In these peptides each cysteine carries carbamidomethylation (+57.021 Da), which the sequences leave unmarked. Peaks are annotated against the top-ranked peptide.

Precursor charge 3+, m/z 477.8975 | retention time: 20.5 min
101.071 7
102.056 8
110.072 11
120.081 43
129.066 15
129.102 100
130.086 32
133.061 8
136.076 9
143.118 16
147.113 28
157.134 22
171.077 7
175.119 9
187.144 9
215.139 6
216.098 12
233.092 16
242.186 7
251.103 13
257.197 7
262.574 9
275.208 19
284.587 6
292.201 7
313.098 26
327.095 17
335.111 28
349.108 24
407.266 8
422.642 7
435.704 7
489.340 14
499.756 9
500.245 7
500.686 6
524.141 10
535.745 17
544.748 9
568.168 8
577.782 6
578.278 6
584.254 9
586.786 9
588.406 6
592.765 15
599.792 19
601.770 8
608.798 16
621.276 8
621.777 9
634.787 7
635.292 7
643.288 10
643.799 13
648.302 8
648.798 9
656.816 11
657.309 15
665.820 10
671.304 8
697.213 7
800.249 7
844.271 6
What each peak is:
129.102,y1-H2O
120.081,imm. F
130.086,y1-NH3
147.113,y1
599.792,y10-H2O++
275.208,y2
608.798,y10++
657.309,y11-NH3++
489.340,y4
216.098,b2
656.816,y11-H2O++
665.820,y11++
643.288,b11++
102.056,imm. E
568.168,b5
697.213,b6
257.197,y2-H2O
844.271,b7
588.406,y5
Putative peptide: TNAENEFVTIKK plus a calcium ion in place of two protons (+37.947 Da), site not determined [90%]
From protein: Keratin, type II cytoskeletal 1 (KRT1, P04264); Location: 278-289; Protein's organism: Homo sapiens; Measured neutral mass: 1430.671 Da

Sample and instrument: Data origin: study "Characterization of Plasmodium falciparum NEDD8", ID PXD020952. Sample origin: Plasmodium falciparum D10. Sample conditions: strain: D10; material: asexual erythrocytic stage parasites (saponin-isolated); treatment: anti-HA immunoprecipitation; medium: RPMI1640-albumax in human erythrocytes; time: asynchronous culture; extract: anti-HA immunoprecipitate, in-gel trypsin digest. Enzymatic digestion was performed using trypsin. MS/MS on Q Exactive HF, fragmentation by HCD.